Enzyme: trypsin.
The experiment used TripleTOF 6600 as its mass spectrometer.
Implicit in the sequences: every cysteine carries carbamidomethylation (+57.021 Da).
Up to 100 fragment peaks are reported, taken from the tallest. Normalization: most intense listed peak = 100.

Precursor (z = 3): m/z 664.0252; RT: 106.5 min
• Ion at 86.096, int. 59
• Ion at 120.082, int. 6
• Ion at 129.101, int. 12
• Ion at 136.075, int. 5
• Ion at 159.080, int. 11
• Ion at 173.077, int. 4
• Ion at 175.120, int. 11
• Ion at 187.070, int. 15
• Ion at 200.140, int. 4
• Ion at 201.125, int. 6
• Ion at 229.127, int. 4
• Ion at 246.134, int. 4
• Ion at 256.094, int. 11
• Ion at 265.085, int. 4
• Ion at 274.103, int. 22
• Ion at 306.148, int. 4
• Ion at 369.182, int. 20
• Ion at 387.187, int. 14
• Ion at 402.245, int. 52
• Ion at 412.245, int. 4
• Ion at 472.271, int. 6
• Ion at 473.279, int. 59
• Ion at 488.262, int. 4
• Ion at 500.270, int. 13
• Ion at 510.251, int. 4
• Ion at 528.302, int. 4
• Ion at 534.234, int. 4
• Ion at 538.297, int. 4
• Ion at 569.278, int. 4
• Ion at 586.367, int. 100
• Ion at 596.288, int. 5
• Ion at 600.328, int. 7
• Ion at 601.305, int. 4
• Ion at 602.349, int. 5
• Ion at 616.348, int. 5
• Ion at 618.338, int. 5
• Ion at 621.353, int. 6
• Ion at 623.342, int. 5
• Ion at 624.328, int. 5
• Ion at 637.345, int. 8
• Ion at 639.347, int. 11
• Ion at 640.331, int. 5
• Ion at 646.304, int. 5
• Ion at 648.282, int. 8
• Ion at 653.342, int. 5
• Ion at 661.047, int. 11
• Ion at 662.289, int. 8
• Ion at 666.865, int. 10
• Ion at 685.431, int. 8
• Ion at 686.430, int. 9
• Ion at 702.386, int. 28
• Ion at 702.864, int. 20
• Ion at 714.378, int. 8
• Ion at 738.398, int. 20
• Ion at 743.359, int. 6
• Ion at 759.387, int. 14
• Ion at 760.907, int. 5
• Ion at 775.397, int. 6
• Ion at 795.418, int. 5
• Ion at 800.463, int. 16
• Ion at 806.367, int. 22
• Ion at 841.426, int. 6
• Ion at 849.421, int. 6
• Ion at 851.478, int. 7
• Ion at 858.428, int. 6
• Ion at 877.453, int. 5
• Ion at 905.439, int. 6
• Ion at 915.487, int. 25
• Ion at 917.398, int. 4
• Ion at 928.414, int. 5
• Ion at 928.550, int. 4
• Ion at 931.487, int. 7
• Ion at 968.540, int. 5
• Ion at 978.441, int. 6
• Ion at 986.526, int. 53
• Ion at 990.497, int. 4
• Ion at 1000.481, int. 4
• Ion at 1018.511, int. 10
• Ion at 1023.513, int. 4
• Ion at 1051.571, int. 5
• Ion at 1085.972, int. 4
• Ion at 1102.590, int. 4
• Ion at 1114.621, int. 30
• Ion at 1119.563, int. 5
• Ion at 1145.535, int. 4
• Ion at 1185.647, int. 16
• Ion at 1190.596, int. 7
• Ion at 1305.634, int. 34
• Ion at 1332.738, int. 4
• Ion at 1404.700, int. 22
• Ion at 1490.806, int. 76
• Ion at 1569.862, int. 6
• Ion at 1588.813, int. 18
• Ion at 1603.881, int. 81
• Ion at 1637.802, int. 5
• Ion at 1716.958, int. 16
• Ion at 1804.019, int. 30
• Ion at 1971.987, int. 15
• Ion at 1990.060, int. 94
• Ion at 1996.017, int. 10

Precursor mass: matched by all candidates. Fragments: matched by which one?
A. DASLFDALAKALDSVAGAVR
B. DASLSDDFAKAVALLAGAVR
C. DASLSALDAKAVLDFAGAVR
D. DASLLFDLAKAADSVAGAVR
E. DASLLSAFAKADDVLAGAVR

Best fit: E
b and y ions with a match: 11 for A, 15 for B, 13 for C, 13 for D and 28 for E.

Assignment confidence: 99%
Peak assignments: 86.096: immonium L/I; 120.082: immonium F; 175.120: y1; 187.070: b2; 200.140: internal-AK; 201.125: internal-SL; 256.094: b3-H2O; 274.103: b3; 369.182: b4-H2O; 387.187: b4; 402.245: y4; 473.279: y5; 500.270: b5; 538.297: b11^2+; 586.367: y6; 640.331: b7-H2O; 666.865: y13^2+; 685.431: y7; 702.386: y14^2+; 702.864: b14^2+; 759.387: b15^2+; 800.463: y8; 858.428: b9-H2O; 915.487: y9; 986.526: y10; 1114.621: y11; 1185.647: y12; 1190.596: b12; 1305.634: b13; 1332.738: y13; 1404.700: b14; 1490.806: y15; 1588.813: b16; 1603.881: y16; 1716.958: y17; 1804.019: y18; 1990.060: precursor